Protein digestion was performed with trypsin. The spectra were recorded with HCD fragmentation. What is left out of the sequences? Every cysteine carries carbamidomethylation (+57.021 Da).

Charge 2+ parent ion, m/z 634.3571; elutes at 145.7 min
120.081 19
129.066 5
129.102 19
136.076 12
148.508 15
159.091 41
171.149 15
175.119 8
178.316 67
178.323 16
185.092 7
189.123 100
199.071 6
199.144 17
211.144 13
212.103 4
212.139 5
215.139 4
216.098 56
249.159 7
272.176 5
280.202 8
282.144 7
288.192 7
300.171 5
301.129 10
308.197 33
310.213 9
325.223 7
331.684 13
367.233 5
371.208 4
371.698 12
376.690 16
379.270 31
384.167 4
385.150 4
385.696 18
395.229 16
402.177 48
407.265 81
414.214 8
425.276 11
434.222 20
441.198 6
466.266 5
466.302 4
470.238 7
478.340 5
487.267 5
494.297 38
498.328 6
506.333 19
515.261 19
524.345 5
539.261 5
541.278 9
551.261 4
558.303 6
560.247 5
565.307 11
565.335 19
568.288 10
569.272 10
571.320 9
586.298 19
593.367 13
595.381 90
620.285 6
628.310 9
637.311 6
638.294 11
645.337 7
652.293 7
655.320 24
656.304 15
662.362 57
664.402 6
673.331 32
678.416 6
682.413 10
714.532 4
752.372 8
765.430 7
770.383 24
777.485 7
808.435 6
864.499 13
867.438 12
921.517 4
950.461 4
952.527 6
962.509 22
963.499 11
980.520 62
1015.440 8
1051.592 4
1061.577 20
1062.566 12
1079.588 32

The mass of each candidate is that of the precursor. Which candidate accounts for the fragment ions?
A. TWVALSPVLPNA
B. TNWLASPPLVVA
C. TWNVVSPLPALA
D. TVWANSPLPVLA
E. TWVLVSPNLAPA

Select B (TNWLASPPLVVA). Per candidate, the matched b and y ions number 1 for A, 14 for B, 1 for C, 0 for D and 0 for E.

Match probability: 99%
Matched peaks: 159.091 [Imm-W] | 171.149 [VV-CO internal] | 185.092 [SP internal] | 189.123 [y2] | 199.071 [b2-NH3] | 199.144 [VV internal] | 211.144 [PL internal] | 216.098 [b2] | 272.176 [WL-CO internal] | 282.144 [SPP internal] | 288.192 [y3] | 300.171 [WL internal] | 301.129 [NW internal] | 308.197 [PPL internal] | 310.213 [PLV internal] | 371.208 [WLA internal] | 384.167 [b3-H2O] | 385.150 [b3-NH3] | 395.229 [SPPL internal] | 402.177 [b3] | 407.265 [PPLV internal] | 414.214 [NWL internal] | 487.267 [a4] | 498.328 [y5] | 506.333 [PPLVV internal] | 515.261 [b4] | 558.303 [a5] | 568.288 [b5-H2O] | 569.272 [b5-NH3] | 586.298 [b5] | 595.381 [y6] | 645.337 [a6] | 655.320 [b6-H2O] | 656.304 [b6-NH3] | 664.402 [y7-H2O] | 673.331 [b6] | 682.413 [y7] | 752.372 [b7-H2O] | 770.383 [b7] | 867.438 [b8] | 952.527 [a9] | 962.509 [b9-H2O] | 963.499 [b9-NH3] | 980.520 [b9] | 1051.592 [a10] | 1061.577 [b10-H2O] | 1062.566 [b10-NH3] | 1079.588 [b10]